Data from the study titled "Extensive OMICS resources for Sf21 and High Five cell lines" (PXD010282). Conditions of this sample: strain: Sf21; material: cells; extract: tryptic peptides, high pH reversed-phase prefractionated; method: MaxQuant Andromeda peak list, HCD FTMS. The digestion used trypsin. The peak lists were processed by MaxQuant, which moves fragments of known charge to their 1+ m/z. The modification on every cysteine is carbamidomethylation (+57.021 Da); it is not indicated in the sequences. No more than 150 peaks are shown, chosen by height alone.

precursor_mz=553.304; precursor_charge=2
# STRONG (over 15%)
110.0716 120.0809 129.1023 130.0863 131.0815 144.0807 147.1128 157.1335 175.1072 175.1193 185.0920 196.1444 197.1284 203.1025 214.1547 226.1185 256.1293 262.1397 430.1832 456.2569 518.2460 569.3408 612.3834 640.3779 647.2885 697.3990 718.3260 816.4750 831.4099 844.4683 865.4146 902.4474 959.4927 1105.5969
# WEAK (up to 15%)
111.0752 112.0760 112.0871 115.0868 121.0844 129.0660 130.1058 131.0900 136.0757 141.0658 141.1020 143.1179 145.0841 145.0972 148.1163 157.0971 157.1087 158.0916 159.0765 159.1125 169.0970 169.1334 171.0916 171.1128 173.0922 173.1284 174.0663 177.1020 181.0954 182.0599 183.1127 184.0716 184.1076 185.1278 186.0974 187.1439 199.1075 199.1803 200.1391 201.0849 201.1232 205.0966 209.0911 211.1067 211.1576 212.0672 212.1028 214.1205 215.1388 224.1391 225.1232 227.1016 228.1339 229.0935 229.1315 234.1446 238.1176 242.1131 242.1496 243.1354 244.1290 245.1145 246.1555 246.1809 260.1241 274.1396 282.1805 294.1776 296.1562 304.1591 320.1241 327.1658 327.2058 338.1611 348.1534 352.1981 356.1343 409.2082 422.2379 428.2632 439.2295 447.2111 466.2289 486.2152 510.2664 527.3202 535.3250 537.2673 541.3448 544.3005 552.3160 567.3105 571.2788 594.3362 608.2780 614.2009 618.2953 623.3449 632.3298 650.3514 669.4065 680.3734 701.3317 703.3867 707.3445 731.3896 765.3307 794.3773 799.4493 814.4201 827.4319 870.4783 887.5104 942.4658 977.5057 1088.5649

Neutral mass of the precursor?
A neutral mass of 1104.593 Da follows from (m/z − 1.00728) × 2.

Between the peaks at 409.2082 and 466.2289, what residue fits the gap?
The gap is 57.0207, which matches glycine (G), residue mass 57.0215.

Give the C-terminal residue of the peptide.
It is lysine (K).

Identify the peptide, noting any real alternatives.
  RVAELAGFDK 99%

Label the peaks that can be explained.
147.1128 y1, 262.1397 y2, 409.2082 y3, 466.2289 y4, 537.2673 y5, 650.3514 y6, 456.2569 b4, 569.3408 b5, 640.3779 b6, 697.3990 b7, 844.4683 b8, 959.4927 b9, 129.1023 y1-H2O, 130.0863 y1-NH3, 244.1290 y2-H2O, 245.1145 y2-NH3, 439.2295 b4-NH3, 623.3449 b6-NH3, 680.3734 b7-NH3, 942.4658 b9-NH3, 428.2632 a4, 541.3448 a5, 612.3834 a6, 669.4065 a7, 816.4750 a8, 544.3005 prec-H2O^2, 1105.5969 prec, 242.1496 LAG internal, 320.1241 GFD internal, 112.0871 imm. R-NH3, 120.0809 imm. F, 121.0844 imm. F isotope, 130.1058 y1-H2O isotope, 131.0900 y1-NH3 isotope, 148.1163 y1 isotope

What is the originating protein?
Adenylosuccinate lyase (LOC118264822, A0A9R0EGT9, Spodoptera frugiperda), residues 230 to 239; it is shared, with other genes numbering 3.